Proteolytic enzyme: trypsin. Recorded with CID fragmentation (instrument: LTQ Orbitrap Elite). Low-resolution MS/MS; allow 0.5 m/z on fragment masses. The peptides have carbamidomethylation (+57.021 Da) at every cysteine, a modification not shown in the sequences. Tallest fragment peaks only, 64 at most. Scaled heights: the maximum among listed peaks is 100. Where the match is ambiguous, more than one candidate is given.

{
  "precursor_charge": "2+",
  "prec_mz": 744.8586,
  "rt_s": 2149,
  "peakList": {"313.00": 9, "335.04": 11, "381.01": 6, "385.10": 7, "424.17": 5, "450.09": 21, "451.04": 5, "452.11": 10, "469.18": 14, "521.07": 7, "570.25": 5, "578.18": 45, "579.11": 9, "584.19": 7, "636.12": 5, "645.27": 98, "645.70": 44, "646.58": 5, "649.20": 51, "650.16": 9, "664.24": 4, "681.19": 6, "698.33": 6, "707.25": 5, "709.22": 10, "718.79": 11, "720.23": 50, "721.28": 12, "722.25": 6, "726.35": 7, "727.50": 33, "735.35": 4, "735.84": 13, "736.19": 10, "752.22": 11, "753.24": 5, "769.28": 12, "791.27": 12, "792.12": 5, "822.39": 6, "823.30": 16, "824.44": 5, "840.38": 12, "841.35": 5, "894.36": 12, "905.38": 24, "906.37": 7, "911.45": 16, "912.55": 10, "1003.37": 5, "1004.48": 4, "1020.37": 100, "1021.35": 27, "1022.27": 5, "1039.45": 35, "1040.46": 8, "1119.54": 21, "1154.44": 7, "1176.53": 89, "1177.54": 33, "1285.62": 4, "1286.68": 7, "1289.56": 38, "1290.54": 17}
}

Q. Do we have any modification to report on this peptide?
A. No modification to report.

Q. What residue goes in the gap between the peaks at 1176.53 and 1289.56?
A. Observed 113.03, residue mass 113.08, matched to leucine or isoleucine (L/I).

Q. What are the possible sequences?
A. {"AQIGVDNAAAGADMGK": 0.99}

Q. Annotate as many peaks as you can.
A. b3 313.00 | y3 335.04 | y4 450.09 | y4 isotope 451.04 | b5-17 452.11 | b5 469.18 | y5 521.07 | y6 578.18 | y6 isotope 579.11 | b6 584.19 | y14^2+ 645.27 | y7 649.20 | y7 isotope 650.16 | b7-17 681.19 | b7 698.33 | y15^2+ 709.22 | y8 720.23 | y8 isotope 721.28 | parent-18^2+ 735.84 | b8-17 752.22 | b8-17 isotope 753.24 | b8 769.28 | y9 791.27 | y9 isotope 792.12 | b9-18 822.39 | b9-17 823.30 | b9-17 isotope 824.44 | b9 840.38 | b9 isotope 841.35 | b10-17 894.36 | y10 905.38 | y10 isotope 906.37 | b10 911.45 | b10 isotope 912.55 | y11-17 1003.37 | y11-17 isotope 1004.48 | y11 1020.37 | y11 isotope 1021.35 | b12 1039.45 | b12 isotope 1040.46 | y12 1119.54 | b13 1154.44 | y13 1176.53 | y13 isotope 1177.54 | b14 1285.62 | y14 1289.56 | y14 isotope 1290.54